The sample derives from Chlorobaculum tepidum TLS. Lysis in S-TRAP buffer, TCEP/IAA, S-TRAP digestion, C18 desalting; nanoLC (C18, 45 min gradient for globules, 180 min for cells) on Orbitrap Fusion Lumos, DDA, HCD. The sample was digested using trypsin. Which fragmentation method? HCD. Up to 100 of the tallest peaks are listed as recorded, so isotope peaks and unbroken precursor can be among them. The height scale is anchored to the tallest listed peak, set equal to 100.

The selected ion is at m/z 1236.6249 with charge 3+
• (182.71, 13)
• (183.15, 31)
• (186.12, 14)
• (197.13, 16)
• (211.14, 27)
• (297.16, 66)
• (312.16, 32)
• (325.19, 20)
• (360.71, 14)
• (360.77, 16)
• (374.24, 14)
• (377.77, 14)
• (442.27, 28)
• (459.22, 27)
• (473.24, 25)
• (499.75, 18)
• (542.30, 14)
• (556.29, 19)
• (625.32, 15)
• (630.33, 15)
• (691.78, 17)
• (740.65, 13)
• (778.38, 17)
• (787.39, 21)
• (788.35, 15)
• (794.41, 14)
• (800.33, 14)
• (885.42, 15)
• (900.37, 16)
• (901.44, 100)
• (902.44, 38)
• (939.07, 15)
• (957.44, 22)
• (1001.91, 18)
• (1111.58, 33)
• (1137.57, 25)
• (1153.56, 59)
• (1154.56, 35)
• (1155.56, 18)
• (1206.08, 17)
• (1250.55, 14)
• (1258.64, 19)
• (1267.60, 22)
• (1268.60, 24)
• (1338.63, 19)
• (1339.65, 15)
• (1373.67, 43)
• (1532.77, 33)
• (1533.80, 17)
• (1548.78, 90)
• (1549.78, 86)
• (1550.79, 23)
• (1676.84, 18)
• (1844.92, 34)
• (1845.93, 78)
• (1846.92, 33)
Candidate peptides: no peptide assigned
Neutral mass: 3706.853 Da